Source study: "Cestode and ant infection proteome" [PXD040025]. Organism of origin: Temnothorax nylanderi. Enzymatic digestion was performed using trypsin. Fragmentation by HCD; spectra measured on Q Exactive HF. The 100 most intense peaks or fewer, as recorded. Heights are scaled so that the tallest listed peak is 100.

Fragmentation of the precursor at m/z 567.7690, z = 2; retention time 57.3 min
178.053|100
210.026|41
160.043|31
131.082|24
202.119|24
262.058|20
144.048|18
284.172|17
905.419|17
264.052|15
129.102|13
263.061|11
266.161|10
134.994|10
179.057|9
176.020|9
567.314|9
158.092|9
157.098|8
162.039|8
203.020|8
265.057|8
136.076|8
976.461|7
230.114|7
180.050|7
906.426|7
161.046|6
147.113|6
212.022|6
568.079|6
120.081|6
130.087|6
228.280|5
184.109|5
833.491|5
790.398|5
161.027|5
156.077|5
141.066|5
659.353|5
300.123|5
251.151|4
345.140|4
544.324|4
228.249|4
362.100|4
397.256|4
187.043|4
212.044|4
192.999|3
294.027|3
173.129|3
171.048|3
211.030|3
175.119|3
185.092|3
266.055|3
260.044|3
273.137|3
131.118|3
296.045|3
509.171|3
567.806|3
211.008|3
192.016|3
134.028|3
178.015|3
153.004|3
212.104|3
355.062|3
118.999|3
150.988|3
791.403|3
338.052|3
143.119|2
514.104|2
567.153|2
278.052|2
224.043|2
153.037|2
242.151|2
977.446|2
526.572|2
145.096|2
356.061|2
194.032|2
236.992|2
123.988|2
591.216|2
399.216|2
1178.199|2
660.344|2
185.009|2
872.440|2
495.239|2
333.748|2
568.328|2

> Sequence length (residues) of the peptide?
Residue count: 9.

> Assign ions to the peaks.
147.113: y1 +K, 284.172: y2 +H, 397.256: y3 +L, 544.324: y4 +F, 659.353: y5 +D, 790.398: y6 +M, 905.419: y7 +D, 976.461: y8 +A, 230.114: b2 +(cam)-TA, 345.140: b3 +D, 129.102: y1-H2O, 130.087: y1-NH3, 266.161: y2-H2O, 212.104: b2-H2O, 131.082: a1, 202.119: a2, 362.100: internal-DMD, 509.171: internal-DMDF, 120.081: F immonium, 791.403: y6 isotope, 906.426: y7 isotope

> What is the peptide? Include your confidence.
* (cam)-TADMDFLHK	fairly high

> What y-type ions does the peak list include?
y1, y2, y3, y4, y5, y6, y7 and y8.

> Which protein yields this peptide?
Arylphorin subunit alpha-like (LOC112455580, A0A6J1PU04, Temnothorax curvispinosus), residues 25 to 33 (other genes whose proteins hold it: 1).